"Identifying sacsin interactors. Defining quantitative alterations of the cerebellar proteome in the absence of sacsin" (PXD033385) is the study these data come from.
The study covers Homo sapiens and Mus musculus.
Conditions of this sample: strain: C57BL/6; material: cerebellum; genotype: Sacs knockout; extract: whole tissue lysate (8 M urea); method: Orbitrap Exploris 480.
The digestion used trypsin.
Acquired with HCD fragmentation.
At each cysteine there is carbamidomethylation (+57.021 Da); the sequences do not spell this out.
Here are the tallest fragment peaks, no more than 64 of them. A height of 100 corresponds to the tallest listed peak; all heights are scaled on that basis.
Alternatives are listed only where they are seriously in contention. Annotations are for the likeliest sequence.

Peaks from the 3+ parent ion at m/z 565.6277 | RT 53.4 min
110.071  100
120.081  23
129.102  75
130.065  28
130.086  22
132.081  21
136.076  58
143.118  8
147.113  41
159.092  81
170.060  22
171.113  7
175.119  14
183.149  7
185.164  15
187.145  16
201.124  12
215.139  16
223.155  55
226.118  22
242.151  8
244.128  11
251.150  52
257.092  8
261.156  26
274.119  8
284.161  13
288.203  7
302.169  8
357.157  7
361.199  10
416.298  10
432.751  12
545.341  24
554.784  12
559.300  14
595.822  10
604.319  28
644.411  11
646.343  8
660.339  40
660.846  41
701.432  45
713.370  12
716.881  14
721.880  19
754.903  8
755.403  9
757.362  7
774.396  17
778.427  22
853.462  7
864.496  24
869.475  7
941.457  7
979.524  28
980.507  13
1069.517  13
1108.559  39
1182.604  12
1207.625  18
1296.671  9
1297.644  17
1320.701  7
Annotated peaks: {"y1": 147.113, "y3": 416.298, "y4": 545.341, "y5": 644.411, "y6": 701.432, "y7": 864.496, "y7++": 432.751, "y8": 979.524, "y9": 1108.559, "y9++": 554.784, "y10": 1207.625, "y10++": 604.319, "y11": 1320.701, "y13++": 754.903, "b2": 274.119, "y1-H2O": 129.102, "y1-NH3": 130.086, "b3-H2O": 357.157, "int. STL-H2O": 284.161, "int. STL": 302.169, "imm Y": 136.076, "imm W": 159.092, "y13++ isotope": 755.403}
Putative peptide: WSTLVEDYGVELRK
Confidence in the match: secure, 99%
PTMs: none
Monoisotopic mass: 1693.8675 Da
Intensity explained: 43%
Cleavages seen: 12 of 13
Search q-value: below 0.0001
Protein match: 26S proteasome non-ATPase regulatory subunit 12 (Psmd12, Q9D8W5)
Precursor neutral mass: 1693.861 Da